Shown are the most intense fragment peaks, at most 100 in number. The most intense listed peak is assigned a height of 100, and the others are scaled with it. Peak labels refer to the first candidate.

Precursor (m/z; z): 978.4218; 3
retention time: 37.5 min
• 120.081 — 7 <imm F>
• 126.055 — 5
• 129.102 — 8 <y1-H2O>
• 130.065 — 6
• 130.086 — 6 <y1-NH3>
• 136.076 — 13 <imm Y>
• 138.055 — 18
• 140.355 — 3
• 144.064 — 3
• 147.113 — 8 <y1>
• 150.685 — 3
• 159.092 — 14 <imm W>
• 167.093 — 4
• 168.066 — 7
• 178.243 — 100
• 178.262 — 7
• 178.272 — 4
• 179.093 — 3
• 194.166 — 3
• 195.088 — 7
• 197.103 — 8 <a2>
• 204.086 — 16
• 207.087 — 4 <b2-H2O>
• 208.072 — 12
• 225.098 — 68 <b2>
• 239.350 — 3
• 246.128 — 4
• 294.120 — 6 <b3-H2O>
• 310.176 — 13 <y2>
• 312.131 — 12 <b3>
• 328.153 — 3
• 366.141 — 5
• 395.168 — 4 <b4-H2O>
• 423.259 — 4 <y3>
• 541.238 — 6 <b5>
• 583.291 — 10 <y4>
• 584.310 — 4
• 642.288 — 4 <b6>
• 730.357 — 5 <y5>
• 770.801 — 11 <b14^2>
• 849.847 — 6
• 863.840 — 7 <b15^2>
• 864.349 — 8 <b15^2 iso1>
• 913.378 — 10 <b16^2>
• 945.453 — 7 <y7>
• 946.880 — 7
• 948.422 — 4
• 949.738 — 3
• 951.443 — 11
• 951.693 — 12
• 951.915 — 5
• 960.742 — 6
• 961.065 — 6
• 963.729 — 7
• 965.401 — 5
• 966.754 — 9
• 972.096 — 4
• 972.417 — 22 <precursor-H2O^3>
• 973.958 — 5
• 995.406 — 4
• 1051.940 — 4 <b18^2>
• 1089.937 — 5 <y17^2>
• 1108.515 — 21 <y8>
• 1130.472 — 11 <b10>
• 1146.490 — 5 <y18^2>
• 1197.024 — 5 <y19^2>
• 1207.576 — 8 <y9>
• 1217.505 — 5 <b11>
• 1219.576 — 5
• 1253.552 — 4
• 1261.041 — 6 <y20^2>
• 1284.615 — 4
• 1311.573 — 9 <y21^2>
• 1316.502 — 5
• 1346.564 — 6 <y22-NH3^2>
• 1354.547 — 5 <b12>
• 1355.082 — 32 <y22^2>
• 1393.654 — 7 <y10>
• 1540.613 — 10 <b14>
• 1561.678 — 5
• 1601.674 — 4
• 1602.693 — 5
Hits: {"SHSTQTLTC(cam)NSDGEWVYNTFC(cam)IYK with a sodium ion in place of a proton (+21.982 Da); the site is not settled": "90%"}
Taxon: Homo sapiens

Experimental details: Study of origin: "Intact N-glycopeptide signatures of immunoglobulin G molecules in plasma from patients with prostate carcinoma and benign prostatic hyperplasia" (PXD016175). The sample was sourced from Homo sapiens. Conditions of this sample: material: blood plasma, purified IgG; clinical group: prostate carcinoma; extract: HILIC N-glycopeptide enrichment. The digest was prepared with trypsin. MS instrument: Orbitrap Fusion Lumos | fragmentation: HCD.